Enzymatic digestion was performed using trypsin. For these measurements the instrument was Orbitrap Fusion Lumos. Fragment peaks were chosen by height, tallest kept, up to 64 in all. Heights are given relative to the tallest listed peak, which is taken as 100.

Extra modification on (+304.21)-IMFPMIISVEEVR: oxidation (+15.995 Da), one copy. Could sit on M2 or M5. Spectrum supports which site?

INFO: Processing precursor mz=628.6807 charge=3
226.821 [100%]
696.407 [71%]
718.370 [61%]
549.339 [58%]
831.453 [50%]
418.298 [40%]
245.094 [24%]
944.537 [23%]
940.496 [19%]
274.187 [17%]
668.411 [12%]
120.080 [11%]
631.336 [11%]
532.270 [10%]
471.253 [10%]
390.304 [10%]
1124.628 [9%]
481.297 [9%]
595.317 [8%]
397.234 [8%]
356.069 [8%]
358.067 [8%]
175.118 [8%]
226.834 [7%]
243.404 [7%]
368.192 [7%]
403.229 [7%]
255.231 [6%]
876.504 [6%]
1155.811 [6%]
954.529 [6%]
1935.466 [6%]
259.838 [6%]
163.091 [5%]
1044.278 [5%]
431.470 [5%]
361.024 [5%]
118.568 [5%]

There is a fit between b2 at 549.339 and b3 at 696.407 and M5, and none between b2 at 549.339 and b3 at 696.407 and M2. The modified residue is M5: (+304.21)-IMFPM(+15.99)IISVEEVR.

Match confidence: secure
Matched peaks: 175.118 is y1 +R | 274.187 is y2 +V | 403.229 is y3 +E | 532.270 is y4 +E | 631.336 is y5 +V | 718.370 is y6 +S | 831.453 is y7 +I | 944.537 is y8 +I | 418.298 is b1 +(+304.21)-I | 549.339 is b2 +M | 696.407 is b3 +F | 940.496 is b5 +PM(+15.99) | 1124.628 is y10-64 | 390.304 is a1 | 668.411 is a3 | 245.094 is internal PM(+15.99) | 120.080 is imm(F)